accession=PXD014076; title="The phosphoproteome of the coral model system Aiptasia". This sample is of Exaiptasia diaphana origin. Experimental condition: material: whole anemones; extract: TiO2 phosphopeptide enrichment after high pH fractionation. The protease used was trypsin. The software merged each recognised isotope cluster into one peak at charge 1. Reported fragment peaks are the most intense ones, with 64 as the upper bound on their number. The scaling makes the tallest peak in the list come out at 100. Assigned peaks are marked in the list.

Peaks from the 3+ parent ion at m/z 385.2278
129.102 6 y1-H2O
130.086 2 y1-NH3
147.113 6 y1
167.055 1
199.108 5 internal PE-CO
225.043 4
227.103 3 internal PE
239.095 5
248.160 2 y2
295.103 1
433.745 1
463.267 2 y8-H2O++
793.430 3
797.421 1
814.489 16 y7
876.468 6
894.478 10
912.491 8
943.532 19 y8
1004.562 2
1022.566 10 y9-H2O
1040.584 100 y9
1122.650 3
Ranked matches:
* IPEKRPNATK: almost certain
Elemental formula: C50H88N16O15
Monoisotopic mass: 1152.6615 Da
Precursor mass error: +0.1 ppm
Share of listed intensity explained: 79%
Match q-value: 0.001
Precursor neutral mass: 1152.662 Da
Order not fixed by the main ion series: K4-A8